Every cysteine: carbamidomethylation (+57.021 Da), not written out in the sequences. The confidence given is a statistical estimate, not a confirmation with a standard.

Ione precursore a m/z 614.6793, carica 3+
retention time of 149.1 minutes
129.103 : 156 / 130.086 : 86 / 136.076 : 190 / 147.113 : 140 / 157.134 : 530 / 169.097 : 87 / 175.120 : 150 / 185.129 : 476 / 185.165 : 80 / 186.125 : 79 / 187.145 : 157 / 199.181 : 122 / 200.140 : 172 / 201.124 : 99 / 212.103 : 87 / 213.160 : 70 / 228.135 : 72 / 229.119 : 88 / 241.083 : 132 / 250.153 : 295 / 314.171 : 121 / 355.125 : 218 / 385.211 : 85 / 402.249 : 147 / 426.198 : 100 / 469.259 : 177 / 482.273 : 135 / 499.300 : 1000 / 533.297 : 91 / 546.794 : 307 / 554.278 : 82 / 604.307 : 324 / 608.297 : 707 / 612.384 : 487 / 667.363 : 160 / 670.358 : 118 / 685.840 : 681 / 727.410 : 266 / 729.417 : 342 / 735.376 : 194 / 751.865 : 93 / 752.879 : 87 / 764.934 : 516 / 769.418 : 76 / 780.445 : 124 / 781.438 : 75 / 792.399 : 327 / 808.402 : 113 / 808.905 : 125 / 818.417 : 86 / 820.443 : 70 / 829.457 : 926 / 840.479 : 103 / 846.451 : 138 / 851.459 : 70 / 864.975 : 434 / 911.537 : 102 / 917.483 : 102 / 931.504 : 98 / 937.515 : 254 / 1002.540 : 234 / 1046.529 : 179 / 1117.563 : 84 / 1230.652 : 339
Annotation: 136.076 is immonium Y, 157.134 is a2, 175.120 is y1, 185.129 is b2, 201.124 is int. ID-28, 228.135 is int. GLG, 229.119 is int. ID, 250.153 is y5^2, 314.171 is b3, 385.211 is b4, 402.249 is y4, 482.273 is y5-17, 499.300 is y5, 612.384 is y6, 727.410 is y7, 729.417 is y14^2, 764.934 is y15^2, 829.457 is y16^2, 864.975 is y17^2, 911.537 is y9, 931.504 is b9, 1002.540 is b10, 1230.652 is b12
Candidate sequences:
1. LAEAGYRAVAIDLPGLGR (very strong)
Precursor error: +0.1 ppm
Bonds covered: 11 of 17
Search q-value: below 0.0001
Neutral mass: 1841.016 Da
Residues whose order the peaks leave open: G5-V9, G15-G17

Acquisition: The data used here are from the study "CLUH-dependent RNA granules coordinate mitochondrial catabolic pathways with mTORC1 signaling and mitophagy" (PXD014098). organism=Mus musculus. Sample details: material: primary hepatocytes; genotype: liver-specific Cluh knockout. Proteins were proteolysed with trypsin. Spectra were acquired by HCD fragmentation; the instrument was Q Exactive.